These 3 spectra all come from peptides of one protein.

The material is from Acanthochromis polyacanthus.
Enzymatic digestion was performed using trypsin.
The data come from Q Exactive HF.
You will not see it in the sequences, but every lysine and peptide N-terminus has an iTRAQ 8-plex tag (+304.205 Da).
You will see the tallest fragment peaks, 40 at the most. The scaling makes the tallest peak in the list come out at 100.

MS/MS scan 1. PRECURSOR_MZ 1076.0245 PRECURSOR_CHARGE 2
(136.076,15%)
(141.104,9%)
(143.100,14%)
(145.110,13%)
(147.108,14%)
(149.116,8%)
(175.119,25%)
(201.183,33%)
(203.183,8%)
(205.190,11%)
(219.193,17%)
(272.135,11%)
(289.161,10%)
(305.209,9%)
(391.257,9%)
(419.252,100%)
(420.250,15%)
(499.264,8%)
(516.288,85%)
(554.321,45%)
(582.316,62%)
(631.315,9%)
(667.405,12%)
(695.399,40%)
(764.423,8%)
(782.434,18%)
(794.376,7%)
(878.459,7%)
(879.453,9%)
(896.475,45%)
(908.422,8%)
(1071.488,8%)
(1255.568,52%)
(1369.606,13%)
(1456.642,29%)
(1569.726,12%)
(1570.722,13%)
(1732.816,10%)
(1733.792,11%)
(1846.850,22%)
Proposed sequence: NYLSNPSYNYDQVNR
Match confidence: confident
Peaks accounted for: 136.076 = imm(Y) | 175.119 = y1 | 272.135 = y2-NH3 | 289.161 = y2 | 391.257 = a1 | 419.252 = b1 | 499.264 = y4-NH3 | 516.288 = y4 | 554.321 = a2 | 582.316 = b2 | 631.315 = y5 | 667.405 = a3 | 695.399 = b3 | 764.423 = b4-H2O | 782.434 = b4 | 794.376 = y6 | 878.459 = b5-H2O | 879.453 = b5-NH3 | 896.475 = b5 | 908.422 = y7 | 1071.488 = y8 | 1255.568 = y10 | 1369.606 = y11 | 1456.642 = y12 | 1569.726 = y13 | 1570.722 = y13 13C

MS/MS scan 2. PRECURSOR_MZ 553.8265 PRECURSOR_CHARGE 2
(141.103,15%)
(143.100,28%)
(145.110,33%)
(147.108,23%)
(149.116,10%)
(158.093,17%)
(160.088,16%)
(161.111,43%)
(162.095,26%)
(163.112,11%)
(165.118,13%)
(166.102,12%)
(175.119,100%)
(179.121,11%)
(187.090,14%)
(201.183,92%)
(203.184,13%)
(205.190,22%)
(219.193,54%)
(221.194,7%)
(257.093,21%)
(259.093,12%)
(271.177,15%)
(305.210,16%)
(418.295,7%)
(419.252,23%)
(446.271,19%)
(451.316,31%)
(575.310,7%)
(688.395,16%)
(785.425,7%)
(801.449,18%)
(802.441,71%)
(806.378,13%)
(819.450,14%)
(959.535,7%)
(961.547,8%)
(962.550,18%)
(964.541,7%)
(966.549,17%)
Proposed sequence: NLESALR
Match confidence: confident
Peaks accounted for: 158.093 = y1-NH3 | 175.119 = y1 | 271.177 = y2-NH3 | 305.210 = tag ion | 419.252 = b1 | 446.271 = y4 | 575.310 = y5 | 688.395 = y6 | 801.449 = b5-H2O | 819.450 = b5

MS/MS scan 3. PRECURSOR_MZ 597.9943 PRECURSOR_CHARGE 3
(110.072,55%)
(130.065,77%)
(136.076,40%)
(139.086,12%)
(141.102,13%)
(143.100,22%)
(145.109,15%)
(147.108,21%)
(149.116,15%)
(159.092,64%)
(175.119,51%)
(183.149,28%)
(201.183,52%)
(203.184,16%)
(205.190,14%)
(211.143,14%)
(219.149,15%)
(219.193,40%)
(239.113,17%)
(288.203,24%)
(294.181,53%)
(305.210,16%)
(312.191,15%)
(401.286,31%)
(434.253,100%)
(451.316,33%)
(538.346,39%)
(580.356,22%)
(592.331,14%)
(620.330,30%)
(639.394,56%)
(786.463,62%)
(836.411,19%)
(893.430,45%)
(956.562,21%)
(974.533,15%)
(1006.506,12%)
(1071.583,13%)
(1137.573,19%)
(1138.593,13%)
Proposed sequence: EWTDGLFTHILR
Match confidence: confident
Peaks accounted for: 110.072 = imm(H) | 159.092 = imm(W) | 175.119 = y1 | 239.113 = internal-TH | 288.203 = y2 | 305.210 = tag ion | 401.286 = y3 | 434.253 = b1 | 538.346 = y4 | 620.330 = b2 | 639.394 = y5 | 786.463 = y6 | 836.411 = b4 | 893.430 = b5 | 956.562 = y8 | 1006.506 = b6 | 1071.583 = y9

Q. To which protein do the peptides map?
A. Cytoplasmic dynein 1 heavy chain 1 (A0A3Q1GM75).